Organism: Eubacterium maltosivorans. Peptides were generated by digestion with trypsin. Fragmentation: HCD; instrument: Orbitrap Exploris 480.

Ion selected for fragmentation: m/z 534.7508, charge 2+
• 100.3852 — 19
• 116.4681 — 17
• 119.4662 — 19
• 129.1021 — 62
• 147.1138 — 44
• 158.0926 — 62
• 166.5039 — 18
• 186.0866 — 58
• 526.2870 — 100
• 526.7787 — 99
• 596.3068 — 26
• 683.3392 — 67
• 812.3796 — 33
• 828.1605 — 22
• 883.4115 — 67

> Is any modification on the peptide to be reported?
None.

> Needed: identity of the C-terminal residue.
Lysine [K].

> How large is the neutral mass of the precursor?
By the relation M = (m/z − 1.00728) × 2, M is 1067.487 Da.

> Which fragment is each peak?
129.10 y(1)-18 | 147.11 y(1) | 158.09 a(2) | 186.09 b(2) | 596.31 y(6) | 683.34 y(7) | 812.38 y(8) | 883.41 y(9)

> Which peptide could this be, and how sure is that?
NAAESGGSFTK, probability 99%

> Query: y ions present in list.
y1, y6, y7, y8 and y9.

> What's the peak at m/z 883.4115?
What appears at m/z 883.4115 is y(9), namely the last 9 residues (AESGGSFTK), charge 1+.

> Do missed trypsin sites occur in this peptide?
None were missed.